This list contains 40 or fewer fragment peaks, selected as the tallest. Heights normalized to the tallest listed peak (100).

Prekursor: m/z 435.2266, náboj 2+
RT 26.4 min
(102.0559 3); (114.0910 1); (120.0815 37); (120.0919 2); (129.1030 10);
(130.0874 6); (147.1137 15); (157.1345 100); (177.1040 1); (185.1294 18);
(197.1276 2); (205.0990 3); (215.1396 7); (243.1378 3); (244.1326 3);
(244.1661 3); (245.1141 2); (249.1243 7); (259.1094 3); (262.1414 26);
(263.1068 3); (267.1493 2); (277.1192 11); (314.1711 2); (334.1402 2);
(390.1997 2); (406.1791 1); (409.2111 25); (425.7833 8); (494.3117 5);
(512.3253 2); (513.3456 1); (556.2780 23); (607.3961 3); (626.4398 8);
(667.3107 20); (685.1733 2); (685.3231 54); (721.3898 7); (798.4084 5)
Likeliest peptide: AIEFFDK
Estimated confidence: 99%
Other possibilities: none
PTMs: none
Theoretical neutral mass: 868.4331 Da
Precursor mass error: +6.4 ppm
Explained intensity: 85%
Bonds covered: 6 of 6
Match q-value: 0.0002
Protein: Peptidoglycan-binding protein (C3Y92_06160, A0A4P6HJ27)
Residues: 332-338
Precursor neutral mass: 868.439 Da
Order not shown by the fragments: none
Labelled peaks:
(102.0559 3) [imm(E)]; (114.0910 1) [unassigned]; (120.0815 37) [imm(F)]; (120.0919 2) [unassigned]; (129.1030 10) [y1-H2O];
(130.0874 6) [y1-NH3]; (147.1137 15) [y1]; (157.1345 100) [a2]; (177.1040 1) [unassigned]; (185.1294 18) [b2];
(197.1276 2) [unassigned]; (205.0990 3) [unassigned]; (215.1396 7) [unassigned]; (243.1378 3) [unassigned]; (244.1326 3) [y2-H2O];
(244.1661 3) [unassigned]; (245.1141 2) [y2-NH3]; (249.1243 7) [internal EF-CO]; (259.1094 3) [internal EF-H2O]; (262.1414 26) [y2];
(263.1068 3) [internal FD]; (267.1493 2) [unassigned]; (277.1192 11) [internal EF]; (314.1711 2) [b3]; (334.1402 2) [unassigned];
(390.1997 2) [unassigned]; (406.1791 1) [unassigned]; (409.2111 25) [y3]; (425.7833 8) [unassigned]; (494.3117 5) [unassigned];
(512.3253 2) [unassigned]; (513.3456 1) [unassigned]; (556.2780 23) [y4]; (607.3961 3) [unassigned]; (626.4398 8) [unassigned];
(667.3107 20) [y5-H2O]; (685.1733 2) [unassigned]; (685.3231 54) [y5]; (721.3898 7) [unassigned]; (798.4084 5) [y6]

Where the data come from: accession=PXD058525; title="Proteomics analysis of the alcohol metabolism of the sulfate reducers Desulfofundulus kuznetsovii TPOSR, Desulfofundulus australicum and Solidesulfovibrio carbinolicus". Experimental condition: material: cells; genotype: wild type; treatment: electron donor: ethanol; dose: 20 mM; medium: sulfate basal medium with cobalt and vitamin B12; time: mid-exponential phase. Digestion enzyme: trypsin. The spectra come from Orbitrap Exploris 480, and fragmentation was by HCD.